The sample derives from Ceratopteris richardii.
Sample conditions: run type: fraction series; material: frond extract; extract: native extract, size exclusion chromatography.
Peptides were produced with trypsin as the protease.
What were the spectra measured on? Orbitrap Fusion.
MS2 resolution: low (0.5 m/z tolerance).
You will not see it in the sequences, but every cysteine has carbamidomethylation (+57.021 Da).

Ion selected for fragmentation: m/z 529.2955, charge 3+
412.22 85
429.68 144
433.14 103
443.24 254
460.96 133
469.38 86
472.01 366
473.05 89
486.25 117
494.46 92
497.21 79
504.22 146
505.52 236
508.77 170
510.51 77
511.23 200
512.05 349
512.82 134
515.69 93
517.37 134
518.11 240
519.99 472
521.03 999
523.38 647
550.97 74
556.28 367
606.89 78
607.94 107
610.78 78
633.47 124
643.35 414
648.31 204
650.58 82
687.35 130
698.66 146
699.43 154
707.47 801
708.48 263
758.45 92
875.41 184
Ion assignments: 648.31 -> y5; 550.97 -> y10++; 607.94 -> y11++ +N; 643.35 -> y12++ +A; 707.47 -> y13++ +Q; 472.01 -> y13+++; 486.25 -> b5; 460.96 -> b10-H2O++; 429.68 -> y7++ or y12+++; 523.38 -> parent-H2O+++
Interpretation: ATQANGGKPLPLYQK, probability 99%
Modified residues: none; Chemical formula: C71H116N20O21; Calculated monoisotopic mass: 1584.8624 Da; Intensity explained: 34%; Bond coverage: 5 of 14; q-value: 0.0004; Protein: Mitochondrial dicarboxylate/tricarboxylate transporter DTC (KP509_15G061500, A0A8T2T409); Position in protein: 95-109; Residues whose order the peaks leave open: A1-T2, G6-L10, P11-K15